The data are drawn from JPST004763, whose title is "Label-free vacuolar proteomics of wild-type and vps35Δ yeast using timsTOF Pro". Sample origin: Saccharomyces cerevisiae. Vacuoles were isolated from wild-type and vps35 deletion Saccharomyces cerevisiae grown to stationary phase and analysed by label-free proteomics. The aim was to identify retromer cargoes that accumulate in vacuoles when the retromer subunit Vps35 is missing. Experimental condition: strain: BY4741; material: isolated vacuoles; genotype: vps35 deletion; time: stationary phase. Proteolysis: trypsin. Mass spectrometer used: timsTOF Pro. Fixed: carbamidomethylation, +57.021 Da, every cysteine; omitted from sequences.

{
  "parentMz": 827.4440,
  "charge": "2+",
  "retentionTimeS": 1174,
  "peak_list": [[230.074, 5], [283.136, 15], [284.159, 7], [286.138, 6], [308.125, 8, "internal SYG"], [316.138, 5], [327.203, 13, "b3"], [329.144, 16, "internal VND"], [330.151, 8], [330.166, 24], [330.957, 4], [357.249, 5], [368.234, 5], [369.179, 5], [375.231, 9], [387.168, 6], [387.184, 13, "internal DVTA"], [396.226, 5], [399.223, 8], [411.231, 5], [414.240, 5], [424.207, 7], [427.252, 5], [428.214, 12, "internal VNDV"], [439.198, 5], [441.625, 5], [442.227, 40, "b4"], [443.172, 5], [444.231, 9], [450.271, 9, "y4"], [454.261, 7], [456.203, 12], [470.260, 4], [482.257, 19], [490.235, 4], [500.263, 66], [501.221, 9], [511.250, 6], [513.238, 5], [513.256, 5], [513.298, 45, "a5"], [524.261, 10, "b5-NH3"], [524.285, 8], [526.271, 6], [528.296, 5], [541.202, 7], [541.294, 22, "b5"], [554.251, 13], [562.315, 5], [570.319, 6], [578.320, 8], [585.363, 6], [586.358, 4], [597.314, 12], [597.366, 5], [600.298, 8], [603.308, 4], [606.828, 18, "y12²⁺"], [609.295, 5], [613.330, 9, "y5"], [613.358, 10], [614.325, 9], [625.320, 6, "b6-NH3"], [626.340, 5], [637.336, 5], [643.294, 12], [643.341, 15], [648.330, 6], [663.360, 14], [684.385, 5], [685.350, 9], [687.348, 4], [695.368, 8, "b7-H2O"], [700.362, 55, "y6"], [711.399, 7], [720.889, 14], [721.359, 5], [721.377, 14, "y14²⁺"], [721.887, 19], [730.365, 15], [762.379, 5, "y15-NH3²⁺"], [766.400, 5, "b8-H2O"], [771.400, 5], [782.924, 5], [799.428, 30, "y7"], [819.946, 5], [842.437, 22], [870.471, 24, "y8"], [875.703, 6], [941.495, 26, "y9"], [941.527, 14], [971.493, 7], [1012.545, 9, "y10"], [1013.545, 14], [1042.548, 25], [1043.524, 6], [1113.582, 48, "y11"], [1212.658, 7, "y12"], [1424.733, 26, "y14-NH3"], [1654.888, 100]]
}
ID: IVNDVTAAAVSYGVFK (confidence 99%)
Elemental formula: C76H120N18O23; Theoretical neutral mass: 1652.8774 Da; Matched intensity: 38%; Bond coverage: 11 of 15; Source protein: Heat shock protein homolog SSE2 (SSE2, P32590); Protein's organism: Saccharomyces cerevisiae; Neutral mass: 1652.873 Da